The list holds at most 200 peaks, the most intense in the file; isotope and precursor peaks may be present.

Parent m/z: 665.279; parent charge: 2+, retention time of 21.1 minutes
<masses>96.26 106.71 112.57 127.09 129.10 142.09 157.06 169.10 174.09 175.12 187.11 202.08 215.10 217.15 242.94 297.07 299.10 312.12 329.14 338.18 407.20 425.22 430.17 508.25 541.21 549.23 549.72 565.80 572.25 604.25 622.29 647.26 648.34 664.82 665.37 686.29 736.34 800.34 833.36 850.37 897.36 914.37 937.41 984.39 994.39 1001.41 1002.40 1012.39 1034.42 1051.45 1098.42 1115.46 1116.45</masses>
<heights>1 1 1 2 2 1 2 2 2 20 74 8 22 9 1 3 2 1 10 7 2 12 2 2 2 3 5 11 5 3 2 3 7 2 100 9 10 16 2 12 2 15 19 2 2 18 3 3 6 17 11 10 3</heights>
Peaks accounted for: 175.12 y1 +R, 338.18 y2 +Y, 425.22 y3 +S, 572.25 y4 +M[Oxidation], 686.29 y5 +N, 800.34 y6 +N, 914.37 y7 +N, 1001.41 y8 +S, 1115.46 y9 +N, 215.10 b2 +DV, 329.14 b3 +N, 407.20 y3-H2O, 508.25 y4-CH4SO, 622.29 y5-CH4SO, 736.34 y6-CH4SO, 897.36 y7-NH3, 937.41 y8-CH4SO, 984.39 y8-NH3, 1098.42 y9-NH3, 549.23 y9-H2O(2+), 549.72 y9-NH3(2+), 312.12 b3-NH3, 187.11 a2, 174.09 int. NS-CO, 202.08 int. NS, 430.17 int. NSNN, 1116.45 y9+i
Candidates, best first:
  DVNSNNNM[Oxidation]SYR [0.99]
Backbone bonds with an ion: 9 of 10
Organism: Homo sapiens
Precursor neutral mass: 1328.543 Da
Residues whose order the peaks leave open: D1-V2

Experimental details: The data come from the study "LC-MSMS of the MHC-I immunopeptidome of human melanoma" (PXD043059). Sampled organism(s): Homo sapiens. The sample: extract: MHC class I immunoprecipitated peptides. Proteolytic digestion was not part of the sample preparation. Data acquired on orbitrap.